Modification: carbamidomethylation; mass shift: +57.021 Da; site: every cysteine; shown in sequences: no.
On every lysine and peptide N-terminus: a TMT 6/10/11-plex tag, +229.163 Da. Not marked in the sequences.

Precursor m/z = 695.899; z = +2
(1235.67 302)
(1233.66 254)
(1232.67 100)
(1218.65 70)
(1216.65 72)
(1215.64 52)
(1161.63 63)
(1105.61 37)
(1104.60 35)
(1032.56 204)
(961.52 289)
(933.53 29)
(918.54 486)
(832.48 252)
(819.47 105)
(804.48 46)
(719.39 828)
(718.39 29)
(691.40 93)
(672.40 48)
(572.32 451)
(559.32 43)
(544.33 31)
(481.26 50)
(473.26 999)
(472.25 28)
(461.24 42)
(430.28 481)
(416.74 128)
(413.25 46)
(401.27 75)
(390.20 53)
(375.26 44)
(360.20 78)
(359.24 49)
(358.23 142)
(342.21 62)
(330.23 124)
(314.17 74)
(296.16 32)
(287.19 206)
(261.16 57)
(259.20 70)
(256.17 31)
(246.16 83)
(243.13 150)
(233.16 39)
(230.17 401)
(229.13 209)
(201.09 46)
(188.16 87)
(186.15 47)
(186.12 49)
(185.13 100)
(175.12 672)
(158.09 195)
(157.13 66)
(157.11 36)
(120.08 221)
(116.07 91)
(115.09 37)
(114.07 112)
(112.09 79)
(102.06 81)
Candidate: GADVFLEALAR
Conf.: 0.99
Formula: C60[13C]4H104N15[15N]O18; Share of listed intensity explained: 82%; Protein: Glycogen [starch] synthase, muscle (Gys1, Q9Z1E4); Protein positions: 338-348; Residues whose order the peaks leave open: none
What each peak is:
| m/z | ion |
|---|---|
| 102.06 | Imm-E |
| 112.09 | Imm-R-NH3 |
| 120.08 | Imm-F |
| 157.11 | y1-H2O |
| 157.13 | int. AL-CO |
| 158.09 | y1-NH3 |
| 175.12 | y1 |
| 185.13 | int. AL |
| 201.09 | int. EA |
| 229.13 | y2-NH3 |
| 230.17 | intact tag |
| 233.16 | int. FL-CO |
| 243.13 | int. LE |
| 246.16 | y2 |
| 256.17 | int. ALA |
| 259.20 | a1 |
| 261.16 | int. FL |
| 287.19 | b1 |
| 296.16 | int. LEA-H2O |
| 314.17 | int. LEA |
| 330.23 | a2 |
| 342.21 | y3-NH3 |
| 358.23 | b2 |
| 359.24 | y3 |
| 390.20 | int. FLE |
| 413.25 | y4-NH3 |
| 430.28 | y4 |
| 461.24 | int. FLEA |
| 473.26 | b3 |
| 544.33 | a4 |
| 559.32 | y5 |
| 572.32 | b4 |
| 672.40 | y6 |
| 691.40 | a5 |
| 719.39 | b5 |
| 804.48 | a6 |
| 819.47 | y7 |
| 832.48 | b6 |
| 918.54 | y8 |
| 933.53 | a7 |
| 961.52 | b7 |
| 1032.56 | b8 |
| 1104.60 | y10 |
| 1105.61 | y10 iso1 |

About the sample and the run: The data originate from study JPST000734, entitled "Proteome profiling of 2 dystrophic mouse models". The sample was sourced from Mus musculus. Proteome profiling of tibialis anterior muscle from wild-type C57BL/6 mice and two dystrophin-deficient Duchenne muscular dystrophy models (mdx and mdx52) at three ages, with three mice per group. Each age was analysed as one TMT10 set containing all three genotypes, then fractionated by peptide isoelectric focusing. Conditions of this sample: strain: C57BL/6 background; material: tibialis anterior muscle; health: mixed: healthy and Duchenne muscular dystrophy models; time: 80 weeks of age; multiplexed genotypes: wild type, mdx, mdx52 (3 mice each); fraction: IEF fraction 35. Digestion of the proteins employed trypsin. The measurements used Q Exactive as the mass spectrometer and HCD for fragmentation.